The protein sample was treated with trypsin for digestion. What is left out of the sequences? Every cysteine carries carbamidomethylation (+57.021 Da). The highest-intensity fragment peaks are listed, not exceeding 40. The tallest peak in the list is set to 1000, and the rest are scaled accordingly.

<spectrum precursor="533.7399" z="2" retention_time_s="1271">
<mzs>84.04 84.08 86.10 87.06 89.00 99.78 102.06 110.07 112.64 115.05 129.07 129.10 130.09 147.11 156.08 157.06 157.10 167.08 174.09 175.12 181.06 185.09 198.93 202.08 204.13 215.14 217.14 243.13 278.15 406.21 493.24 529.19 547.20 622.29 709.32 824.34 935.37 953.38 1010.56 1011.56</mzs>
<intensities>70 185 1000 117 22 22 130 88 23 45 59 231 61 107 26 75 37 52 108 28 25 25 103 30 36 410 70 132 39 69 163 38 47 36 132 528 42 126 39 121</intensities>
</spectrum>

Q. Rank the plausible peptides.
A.
1) LEDSESGAMK | 99%

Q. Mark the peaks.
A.
y1: 147.11
y2: 278.15
y4: 406.21
y5: 493.24
y6: 622.29
y7: 709.32
y8: 824.34
y9: 953.38
b2: 243.13
y1-H2O: 129.10
y1-NH3: 130.09
y9-H2O: 935.37
a2: 215.14
int. GA: 129.07
immonium E-H2O: 84.04
immonium K-NH3: 84.08
immonium L/I: 86.10
immonium E: 102.06

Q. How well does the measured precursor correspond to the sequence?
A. We calculate m/z 533.7397, so the error is +0.4 ppm.

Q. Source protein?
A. Paramyosin (A0A3Q0KIP4), residues 1783 to 1792; it is shared, with other genes numbering 2.

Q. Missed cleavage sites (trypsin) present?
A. None.